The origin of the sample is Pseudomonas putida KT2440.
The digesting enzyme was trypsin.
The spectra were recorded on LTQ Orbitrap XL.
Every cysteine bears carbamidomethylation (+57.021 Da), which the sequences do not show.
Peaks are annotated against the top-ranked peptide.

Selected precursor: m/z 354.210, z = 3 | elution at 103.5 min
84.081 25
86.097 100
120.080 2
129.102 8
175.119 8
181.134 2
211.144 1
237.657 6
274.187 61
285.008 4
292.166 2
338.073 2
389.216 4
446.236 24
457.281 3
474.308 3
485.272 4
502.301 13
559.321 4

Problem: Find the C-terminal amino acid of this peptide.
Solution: R, that is, arginine.

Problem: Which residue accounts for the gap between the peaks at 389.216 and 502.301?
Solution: Between the peaks lies a gap of 113.085, matching leucine or isoleucine (L/I), for which the residue mass is 113.084.

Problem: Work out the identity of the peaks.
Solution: imm K-NH3 84.081; imm L/I 86.097; y1 175.119; internal-PI 211.144; y2 274.187; b2 292.166; b3 389.216; y4 446.236; a4 474.308; b4-NH3 485.272; b4 502.301; y5 559.321

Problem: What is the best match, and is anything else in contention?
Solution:
1) KYPIIGDVR - firm

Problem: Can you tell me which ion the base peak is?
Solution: m/z 86.097 corresponds to imm L/I, i.e. the immonium ion of leucine or isoleucine.

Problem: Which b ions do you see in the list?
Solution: b2, b3 and b4.

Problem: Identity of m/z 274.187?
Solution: Ion y2 is the peak at m/z 274.187: the last 2 residues (VR), charge 1+.

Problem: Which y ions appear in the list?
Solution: y1, y2, y4 and y5.